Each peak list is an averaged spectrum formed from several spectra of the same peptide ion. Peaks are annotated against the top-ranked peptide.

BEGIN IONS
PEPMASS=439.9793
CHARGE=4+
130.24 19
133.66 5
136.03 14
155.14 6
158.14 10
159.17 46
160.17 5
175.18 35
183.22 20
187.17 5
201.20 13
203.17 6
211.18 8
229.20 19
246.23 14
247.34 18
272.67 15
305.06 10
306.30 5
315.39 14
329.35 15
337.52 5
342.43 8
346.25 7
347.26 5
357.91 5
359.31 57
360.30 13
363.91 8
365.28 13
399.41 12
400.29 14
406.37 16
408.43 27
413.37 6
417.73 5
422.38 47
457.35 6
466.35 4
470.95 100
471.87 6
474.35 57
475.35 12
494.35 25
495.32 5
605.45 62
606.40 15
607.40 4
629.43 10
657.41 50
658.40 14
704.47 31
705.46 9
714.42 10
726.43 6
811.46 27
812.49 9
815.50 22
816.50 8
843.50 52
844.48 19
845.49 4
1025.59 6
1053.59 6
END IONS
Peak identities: y1 +R at 175.18 | y2 +A at 246.23 | y3 +I at 359.31 | y4 +D at 474.35 | y5 +M at 605.45 | y6 +V at 704.47 | b3 +RAH at 365.28 | b3^2 at 183.22 | b4 +E at 494.35 | b5 +Y at 657.41 | b5^2 at 329.35 | b6 +W at 843.50 | b6^2 at 422.38 | b7^2 +P at 470.95 | b8 +I at 1053.59 | y1-17 at 158.14 | y2-17 at 229.20 | y4-17 at 457.35 | y7-18^2 at 400.29 | b2-17 at 211.18 | a4 at 466.35 | a5 at 629.43 | a6 at 815.50 | imm(Y) at 136.03 | imm(W) at 159.17 | y3 isotope at 360.30 | y4 isotope at 475.35 | b4 isotope at 495.32 | y5 isotope at 606.40 | b5 isotope at 658.40 | y6 isotope at 705.46 | b6 isotope at 844.48
Possible sequences:
  RAHEYWPIVMDIAR, probability 99%
Elemental formula: C80H121N23O20S | Order not fixed by the main ion series: R1-H3

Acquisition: The sample was obtained from Zea mays. Fragmented by HCD. The fragment scans are low resolution (about ±0.5 m/z).